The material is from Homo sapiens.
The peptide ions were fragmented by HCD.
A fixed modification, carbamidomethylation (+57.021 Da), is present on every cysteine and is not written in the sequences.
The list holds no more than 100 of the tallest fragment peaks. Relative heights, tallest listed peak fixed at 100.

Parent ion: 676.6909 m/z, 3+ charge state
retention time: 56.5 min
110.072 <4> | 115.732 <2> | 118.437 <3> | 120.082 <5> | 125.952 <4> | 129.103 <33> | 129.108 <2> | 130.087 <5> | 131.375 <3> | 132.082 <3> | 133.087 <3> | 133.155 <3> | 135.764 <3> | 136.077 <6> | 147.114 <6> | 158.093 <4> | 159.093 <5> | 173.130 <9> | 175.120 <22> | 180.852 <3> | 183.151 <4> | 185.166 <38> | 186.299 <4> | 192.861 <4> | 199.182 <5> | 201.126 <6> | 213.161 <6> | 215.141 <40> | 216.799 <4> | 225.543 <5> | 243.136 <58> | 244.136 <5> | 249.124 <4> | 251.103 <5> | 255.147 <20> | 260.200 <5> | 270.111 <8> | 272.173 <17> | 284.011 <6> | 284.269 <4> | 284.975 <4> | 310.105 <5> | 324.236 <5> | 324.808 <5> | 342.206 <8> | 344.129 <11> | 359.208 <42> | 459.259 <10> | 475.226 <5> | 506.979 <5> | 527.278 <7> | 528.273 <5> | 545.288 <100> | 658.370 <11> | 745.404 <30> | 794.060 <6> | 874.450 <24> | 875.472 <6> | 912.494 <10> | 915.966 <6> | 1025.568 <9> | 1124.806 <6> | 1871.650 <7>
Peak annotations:
m/z 175.120: y1 +R
m/z 272.173: y2 +P
m/z 359.208: y3 +S
m/z 545.288: y4 +W
m/z 658.370: y5 +I
m/z 745.404: y6 +S
m/z 874.450: y7 +E
m/z 243.136: b2 +IE
m/z 342.206: b3 +V
m/z 912.494: b8
m/z 158.093: y1-NH3
m/z 255.147: y2-NH3
m/z 527.278: y4-H2O
m/z 215.141: a2
m/z 173.130: internal SI-CO
m/z 201.126: internal SI
m/z 344.129: internal PMD
m/z 159.093: immonium W
Sequences that fit:
1) IEVVKPMDIEESIWSPR (almost certain)
Mods: none
Theoretical neutral mass: 2027.0398 Da
Mass error: +5.5 ppm
Bond coverage: 10 of 16
Source protein: DNA replication ATP-dependent helicase/nuclease DNA2 (DNA2, P51530)
Species: Homo sapiens
Measured neutral mass: 2027.051 Da
Residues whose order the peaks leave open: I1-E2, V4-D8, I9-E10